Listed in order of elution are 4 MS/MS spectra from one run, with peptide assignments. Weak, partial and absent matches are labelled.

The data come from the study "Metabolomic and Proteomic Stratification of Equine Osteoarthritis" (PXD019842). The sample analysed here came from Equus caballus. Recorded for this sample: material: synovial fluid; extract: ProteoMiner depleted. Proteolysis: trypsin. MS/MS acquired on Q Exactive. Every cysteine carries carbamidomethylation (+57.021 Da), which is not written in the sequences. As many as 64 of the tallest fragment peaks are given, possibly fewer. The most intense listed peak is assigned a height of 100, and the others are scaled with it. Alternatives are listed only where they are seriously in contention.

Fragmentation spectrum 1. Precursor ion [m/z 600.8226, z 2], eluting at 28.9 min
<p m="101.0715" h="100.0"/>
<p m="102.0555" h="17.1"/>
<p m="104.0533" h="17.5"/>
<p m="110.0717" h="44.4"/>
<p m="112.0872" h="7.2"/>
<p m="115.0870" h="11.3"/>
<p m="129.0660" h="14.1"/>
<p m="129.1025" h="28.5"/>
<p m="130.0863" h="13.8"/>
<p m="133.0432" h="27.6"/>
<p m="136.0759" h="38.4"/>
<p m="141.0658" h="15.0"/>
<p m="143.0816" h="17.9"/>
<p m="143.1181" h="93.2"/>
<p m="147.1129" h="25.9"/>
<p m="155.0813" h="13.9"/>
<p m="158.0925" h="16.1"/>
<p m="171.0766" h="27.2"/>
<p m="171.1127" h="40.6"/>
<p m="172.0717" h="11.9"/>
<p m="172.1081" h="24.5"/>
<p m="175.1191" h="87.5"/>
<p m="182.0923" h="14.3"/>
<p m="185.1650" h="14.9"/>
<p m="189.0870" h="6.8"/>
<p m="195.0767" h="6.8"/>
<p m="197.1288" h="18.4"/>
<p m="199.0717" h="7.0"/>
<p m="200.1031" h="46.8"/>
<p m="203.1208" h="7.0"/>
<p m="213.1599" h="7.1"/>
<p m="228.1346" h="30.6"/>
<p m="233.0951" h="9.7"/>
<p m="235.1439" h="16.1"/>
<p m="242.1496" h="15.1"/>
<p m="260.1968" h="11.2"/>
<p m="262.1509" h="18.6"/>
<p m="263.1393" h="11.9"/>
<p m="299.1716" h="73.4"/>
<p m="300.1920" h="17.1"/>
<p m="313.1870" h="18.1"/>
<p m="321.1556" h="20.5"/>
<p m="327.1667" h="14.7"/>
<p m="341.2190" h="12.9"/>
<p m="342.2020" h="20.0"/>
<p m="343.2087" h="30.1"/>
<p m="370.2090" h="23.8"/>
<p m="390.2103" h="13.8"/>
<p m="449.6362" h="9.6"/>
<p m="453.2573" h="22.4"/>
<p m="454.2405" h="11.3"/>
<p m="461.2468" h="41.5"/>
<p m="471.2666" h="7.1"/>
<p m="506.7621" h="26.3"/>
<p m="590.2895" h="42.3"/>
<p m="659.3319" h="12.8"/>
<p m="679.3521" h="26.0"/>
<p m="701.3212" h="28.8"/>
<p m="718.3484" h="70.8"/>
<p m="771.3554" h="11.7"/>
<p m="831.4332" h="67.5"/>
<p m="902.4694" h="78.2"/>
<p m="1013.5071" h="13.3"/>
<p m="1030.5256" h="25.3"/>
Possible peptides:
1. AVQADGQVKER	possible
Assignments: 101.0715 immonium Q, 102.0555 immonium E, 112.0872 immonium R-NH3, 143.1181 a2, 158.0925 y1-NH3, 171.1127 b2, 175.1191 y1, 299.1716 b3, 370.2090 b4, 506.7621 y9-H2O++, 831.4332 y7, 902.4694 y8, 1013.5071 y9-NH3, 1030.5256 y9

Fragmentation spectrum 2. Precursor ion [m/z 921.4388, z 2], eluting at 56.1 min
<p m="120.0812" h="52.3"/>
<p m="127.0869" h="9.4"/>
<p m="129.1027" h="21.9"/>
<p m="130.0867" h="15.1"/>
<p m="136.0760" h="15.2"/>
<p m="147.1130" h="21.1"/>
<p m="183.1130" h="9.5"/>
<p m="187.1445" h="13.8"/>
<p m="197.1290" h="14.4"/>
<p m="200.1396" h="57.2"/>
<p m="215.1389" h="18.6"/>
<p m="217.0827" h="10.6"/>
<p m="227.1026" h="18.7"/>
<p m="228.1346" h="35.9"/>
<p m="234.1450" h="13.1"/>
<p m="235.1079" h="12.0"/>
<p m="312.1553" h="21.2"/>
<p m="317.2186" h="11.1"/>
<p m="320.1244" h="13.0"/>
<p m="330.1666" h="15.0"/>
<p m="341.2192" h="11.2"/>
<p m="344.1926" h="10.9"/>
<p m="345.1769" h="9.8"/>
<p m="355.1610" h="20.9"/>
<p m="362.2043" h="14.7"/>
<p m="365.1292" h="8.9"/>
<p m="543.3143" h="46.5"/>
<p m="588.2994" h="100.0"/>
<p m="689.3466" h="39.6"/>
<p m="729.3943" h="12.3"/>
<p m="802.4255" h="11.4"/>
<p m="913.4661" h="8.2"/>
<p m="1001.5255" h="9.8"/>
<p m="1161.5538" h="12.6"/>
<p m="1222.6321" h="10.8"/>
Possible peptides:
1. LTDFGFCAQITPEQSK	probable
Mods: only the fixed ones
Order not fixed by the main ion series: L1-T2, F4-F6, A8-Q9, P12-E13
Assignments: 120.0812 immonium F, 129.1027 y1-H2O, 130.0867 y1-NH3, 147.1130 y1, 187.1445 a2, 197.1290 b2-H2O, 215.1389 b2, 217.0827 int. TD, 227.1026 int. PE, 234.1450 y2, 312.1553 b3-H2O, 320.1244 int. DFG, 330.1666 b3, 344.1926 y3-H2O, 345.1769 y3-NH3, 355.1610 int. PEQ, 362.2043 y3, 365.1292 int. GFC, 588.2994 y5, 689.3466 y6, 802.4255 y7, 913.4661 y8-NH3, 1001.5255 y9, 1161.5538 y10

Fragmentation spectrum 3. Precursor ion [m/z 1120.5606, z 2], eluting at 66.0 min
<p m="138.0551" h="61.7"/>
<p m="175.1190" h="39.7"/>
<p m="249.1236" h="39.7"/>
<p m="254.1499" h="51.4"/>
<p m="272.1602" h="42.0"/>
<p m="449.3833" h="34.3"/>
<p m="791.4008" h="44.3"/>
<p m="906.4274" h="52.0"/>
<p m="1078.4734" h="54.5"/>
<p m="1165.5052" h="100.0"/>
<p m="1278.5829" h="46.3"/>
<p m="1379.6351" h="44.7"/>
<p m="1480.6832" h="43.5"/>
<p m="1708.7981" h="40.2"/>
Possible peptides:
1. AVTFIDLTTLSGDDTSSNVQR	confident
Mods: none
Protein: Deoxyribose-phosphate aldolase (DERA, A0A3Q2HI48)
Order not fixed by the main ion series: A1-T3, F4-I5, D6-L7, G12-D13, T15-Q20
Assignments: 175.1190 y1, 249.1236 int. TF, 254.1499 b3-H2O, 272.1602 b3, 791.4008 y7, 906.4274 y8, 1078.4734 y10, 1165.5052 y11, 1278.5829 y12, 1379.6351 y13, 1480.6832 y14, 1708.7981 y16

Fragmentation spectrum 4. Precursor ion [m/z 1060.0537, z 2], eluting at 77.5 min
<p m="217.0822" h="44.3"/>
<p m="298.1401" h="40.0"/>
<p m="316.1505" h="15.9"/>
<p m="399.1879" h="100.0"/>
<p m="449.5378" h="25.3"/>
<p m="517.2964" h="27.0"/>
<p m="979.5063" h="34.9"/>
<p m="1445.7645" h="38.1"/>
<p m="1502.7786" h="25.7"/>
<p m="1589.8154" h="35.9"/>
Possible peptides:
1. DTVTISGPQAAVSEFVEQLK	probable
Mods: none
Protein: Fatty acid synthase (FASN, F7DDN1)
Order not fixed by the main ion series: D1-T2, T4-I5, P8-V12, S13-V16, E17-K20
Assignments: 217.0822 b2, 298.1401 b3-H2O, 316.1505 b3, 399.1879 b4-H2O, 517.2964 y4, 979.5063 y8, 1445.7645 y13, 1502.7786 y14, 1589.8154 y15